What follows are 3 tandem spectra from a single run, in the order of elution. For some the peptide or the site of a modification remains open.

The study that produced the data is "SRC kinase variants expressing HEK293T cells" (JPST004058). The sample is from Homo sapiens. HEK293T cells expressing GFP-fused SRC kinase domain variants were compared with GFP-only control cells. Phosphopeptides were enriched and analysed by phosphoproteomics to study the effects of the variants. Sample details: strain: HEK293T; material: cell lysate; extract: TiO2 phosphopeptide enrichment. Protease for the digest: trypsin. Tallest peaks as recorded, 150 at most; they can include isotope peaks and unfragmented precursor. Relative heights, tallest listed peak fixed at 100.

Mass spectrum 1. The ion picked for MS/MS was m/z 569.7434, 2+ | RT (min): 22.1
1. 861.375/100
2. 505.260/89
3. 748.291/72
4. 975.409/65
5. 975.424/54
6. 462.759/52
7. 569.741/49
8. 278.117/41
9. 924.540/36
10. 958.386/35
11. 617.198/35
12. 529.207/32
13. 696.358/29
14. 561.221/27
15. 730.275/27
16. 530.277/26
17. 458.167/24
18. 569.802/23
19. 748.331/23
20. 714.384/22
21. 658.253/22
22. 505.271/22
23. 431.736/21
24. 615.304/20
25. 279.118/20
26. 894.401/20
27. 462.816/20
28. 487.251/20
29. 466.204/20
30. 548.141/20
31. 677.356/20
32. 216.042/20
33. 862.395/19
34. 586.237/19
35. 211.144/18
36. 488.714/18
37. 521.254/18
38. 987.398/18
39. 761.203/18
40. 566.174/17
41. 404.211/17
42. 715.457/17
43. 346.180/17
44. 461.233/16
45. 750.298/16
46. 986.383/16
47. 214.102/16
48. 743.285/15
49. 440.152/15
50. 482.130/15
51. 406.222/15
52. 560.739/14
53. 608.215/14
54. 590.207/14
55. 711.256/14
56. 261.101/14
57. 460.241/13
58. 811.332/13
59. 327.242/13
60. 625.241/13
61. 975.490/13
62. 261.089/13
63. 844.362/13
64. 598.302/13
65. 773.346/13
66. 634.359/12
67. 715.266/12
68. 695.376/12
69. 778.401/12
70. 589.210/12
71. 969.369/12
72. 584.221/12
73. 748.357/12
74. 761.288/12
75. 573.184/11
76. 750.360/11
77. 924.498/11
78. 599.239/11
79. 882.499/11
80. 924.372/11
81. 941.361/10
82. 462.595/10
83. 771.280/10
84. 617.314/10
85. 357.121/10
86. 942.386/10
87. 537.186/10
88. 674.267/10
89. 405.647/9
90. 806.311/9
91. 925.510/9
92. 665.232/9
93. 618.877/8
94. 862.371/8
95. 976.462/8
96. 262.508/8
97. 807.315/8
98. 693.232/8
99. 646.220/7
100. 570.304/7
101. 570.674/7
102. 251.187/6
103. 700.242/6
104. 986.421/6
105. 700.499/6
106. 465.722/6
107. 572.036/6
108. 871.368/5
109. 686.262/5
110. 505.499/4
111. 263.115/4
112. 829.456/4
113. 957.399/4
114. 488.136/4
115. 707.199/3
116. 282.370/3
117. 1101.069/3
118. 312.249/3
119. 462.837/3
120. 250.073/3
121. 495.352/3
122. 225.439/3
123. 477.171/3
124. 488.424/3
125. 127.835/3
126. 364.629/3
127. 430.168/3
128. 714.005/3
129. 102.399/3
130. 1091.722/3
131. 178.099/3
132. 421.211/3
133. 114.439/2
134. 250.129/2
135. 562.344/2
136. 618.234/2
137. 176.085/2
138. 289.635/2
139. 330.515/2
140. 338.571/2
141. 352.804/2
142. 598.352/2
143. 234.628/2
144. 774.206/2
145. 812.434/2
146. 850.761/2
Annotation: y4 = 404.211, y5 +T = 505.260, y6 +Y[Phospho] = 748.291, y7 +L = 861.375, y8 +N = 975.424, b2 +YN = 278.117, b6 = 806.311, y5-H2O = 487.251, y6-H2O = 730.275, y7-NH3 = 844.362, y8-H2O = 957.399, y8-NH3 = 958.386, b2-NH3 = 261.089, b4-NH3 = 617.198, prec-H2O++ = 560.739, prec-NH3++ = 561.221, prec++ = 569.741, internal LY[Phospho]T = 458.167, internal LY[Phospho]TA = 529.207, imm(Y(ph)) = 216.042, b6 M+1 = 807.315, y7 M+1 = 862.371
Suggested sequence: YNLY[Phospho]TAEGK (confident)
Formula: C48H72N11O19P; Backbone bonds with an ion: 6 of 8; From protein: Activating signal cointegrator 1 complex subunit 1 (ASCC1, Q8N9N2); Position in protein: 323-331; Species: Homo sapiens; Observed mass: 1137.472 Da

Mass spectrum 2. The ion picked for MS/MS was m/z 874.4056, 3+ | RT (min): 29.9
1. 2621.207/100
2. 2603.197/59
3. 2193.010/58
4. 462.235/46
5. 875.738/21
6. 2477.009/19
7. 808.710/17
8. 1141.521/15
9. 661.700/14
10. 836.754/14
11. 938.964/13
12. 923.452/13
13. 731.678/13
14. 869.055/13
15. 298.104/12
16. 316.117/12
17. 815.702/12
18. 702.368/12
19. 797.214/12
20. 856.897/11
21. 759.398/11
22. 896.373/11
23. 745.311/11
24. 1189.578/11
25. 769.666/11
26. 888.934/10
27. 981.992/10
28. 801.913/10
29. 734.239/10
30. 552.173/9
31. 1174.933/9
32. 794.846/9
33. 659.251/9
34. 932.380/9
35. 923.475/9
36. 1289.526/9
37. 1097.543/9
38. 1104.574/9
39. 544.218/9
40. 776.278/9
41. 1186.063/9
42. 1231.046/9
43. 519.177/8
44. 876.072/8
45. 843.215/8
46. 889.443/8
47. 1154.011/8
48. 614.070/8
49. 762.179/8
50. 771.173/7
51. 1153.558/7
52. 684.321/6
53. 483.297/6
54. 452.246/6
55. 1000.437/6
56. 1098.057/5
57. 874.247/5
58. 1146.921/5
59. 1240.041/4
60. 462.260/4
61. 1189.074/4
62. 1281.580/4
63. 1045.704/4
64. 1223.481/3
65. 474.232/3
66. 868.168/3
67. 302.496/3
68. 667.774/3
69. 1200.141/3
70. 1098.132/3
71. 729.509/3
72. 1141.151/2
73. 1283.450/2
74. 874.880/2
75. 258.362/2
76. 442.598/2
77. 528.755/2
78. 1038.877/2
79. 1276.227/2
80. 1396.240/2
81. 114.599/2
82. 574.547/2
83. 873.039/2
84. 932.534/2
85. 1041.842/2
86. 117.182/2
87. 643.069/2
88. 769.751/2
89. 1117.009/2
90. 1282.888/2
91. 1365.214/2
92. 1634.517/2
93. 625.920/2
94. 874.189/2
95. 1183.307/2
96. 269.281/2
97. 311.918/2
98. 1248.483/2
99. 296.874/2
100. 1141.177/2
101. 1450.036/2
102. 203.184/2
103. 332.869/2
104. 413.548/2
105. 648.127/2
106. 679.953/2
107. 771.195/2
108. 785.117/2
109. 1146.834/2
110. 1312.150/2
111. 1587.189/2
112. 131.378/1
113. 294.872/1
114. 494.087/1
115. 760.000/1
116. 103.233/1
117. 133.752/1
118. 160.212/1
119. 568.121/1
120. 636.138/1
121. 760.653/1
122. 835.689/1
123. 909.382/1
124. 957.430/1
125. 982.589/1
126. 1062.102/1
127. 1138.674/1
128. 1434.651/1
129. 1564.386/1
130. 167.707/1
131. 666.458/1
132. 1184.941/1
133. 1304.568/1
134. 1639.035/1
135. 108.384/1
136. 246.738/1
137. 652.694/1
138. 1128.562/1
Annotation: y15++ = 801.913, y17++ +SS = 888.934, y19++ +SV = 981.992, y21 +DD = 2193.010, y22++ +L = 1153.558, y23++ +A = 1189.074, b3 +EDA = 316.117, b5 +LD = 544.218, b6 +D = 659.251, b9 +SVS = 932.380, y22-H3PO4++ = 1104.574, b3-H2O = 298.104, prec = 2621.207, y17++ M+1 = 889.443, y23++ M+1 = 1189.578
Suggested sequence: EDALDDSVSSSSVHASPLASS[Phospho]PVRK (doubtful); else EDALDDSVSSSSVHAS[Phospho]PLASSPVRK (doubtful); else EDALDDSVSSSSVHASPLAS[Phospho]SPVRK (doubtful)
Observed mass: 2620.195 Da

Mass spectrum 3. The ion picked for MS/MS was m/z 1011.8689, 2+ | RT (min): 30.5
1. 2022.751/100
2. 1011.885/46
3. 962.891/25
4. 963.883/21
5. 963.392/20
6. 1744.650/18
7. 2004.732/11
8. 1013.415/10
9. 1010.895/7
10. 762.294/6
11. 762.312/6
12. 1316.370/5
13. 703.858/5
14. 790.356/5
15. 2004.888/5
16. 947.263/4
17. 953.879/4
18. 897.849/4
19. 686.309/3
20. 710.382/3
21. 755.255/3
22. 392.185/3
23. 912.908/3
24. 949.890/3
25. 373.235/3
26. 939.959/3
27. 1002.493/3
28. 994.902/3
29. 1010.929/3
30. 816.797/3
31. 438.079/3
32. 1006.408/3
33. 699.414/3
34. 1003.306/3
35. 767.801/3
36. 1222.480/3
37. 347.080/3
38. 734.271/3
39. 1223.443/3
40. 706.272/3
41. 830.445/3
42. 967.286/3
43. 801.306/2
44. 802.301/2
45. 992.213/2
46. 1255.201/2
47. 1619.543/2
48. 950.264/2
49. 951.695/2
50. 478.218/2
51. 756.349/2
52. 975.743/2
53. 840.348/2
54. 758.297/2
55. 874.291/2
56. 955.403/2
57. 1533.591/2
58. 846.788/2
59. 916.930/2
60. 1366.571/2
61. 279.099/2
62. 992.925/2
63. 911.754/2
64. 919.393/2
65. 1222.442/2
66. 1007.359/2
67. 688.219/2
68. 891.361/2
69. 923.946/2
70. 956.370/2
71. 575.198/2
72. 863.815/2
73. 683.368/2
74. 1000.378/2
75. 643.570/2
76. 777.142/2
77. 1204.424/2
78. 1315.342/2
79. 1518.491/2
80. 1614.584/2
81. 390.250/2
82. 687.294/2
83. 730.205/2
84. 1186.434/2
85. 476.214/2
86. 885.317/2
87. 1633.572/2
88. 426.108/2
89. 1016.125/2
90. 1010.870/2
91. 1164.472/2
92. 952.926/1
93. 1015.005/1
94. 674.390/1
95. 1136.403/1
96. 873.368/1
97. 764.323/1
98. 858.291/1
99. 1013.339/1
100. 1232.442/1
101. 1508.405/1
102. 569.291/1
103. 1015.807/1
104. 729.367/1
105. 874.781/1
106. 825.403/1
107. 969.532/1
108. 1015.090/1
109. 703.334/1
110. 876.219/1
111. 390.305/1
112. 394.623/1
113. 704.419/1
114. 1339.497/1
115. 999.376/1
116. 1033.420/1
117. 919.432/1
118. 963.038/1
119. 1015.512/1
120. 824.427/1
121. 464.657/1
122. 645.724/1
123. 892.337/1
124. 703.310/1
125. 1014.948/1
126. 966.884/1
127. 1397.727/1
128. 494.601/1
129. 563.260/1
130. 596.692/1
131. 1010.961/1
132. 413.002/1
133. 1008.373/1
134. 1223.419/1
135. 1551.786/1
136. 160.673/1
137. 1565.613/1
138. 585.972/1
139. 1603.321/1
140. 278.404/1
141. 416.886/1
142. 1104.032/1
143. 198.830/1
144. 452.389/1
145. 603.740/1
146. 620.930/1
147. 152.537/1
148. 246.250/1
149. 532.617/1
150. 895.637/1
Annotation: y4 = 476.214, y7 +GDN = 762.294, y8 +E = 891.361, y11 +SED = 1222.442, y13 +S[Phospho]E = 1518.491, y15 +LL = 1744.650, b2 +DY = 279.099, b3 +L = 392.185, b6 +LS[Phospho]E = 801.306, y11-H2O = 1204.424, y14-H3PO4 = 1533.591, y15-H2O++ = 863.815, b6-H3PO4 = 703.334, b7-H3PO4 = 790.356, b8-H3PO4 = 919.393, b8-H2O = 999.376, prec-H3PO4++ = 962.891, prec++ = 1011.885, prec = 2022.751, prec-H3PO4++ M+1 = 963.392, y11 M+1 = 1223.443
Suggested sequence: DYLLS[Phospho]ESEDEGDNDGER (fairly confident); else DYLLSES[Phospho]EDEGDNDGER (doubtful)
Formula: C77H116N21O41P; Backbone bonds with an ion: 7 of 16; From protein: U3 small nucleolar RNA-associated protein 14 homolog A (UTP14A, Q9BVJ6); Position in protein: 25-41; Species: Homo sapiens; Observed mass: 2021.723 Da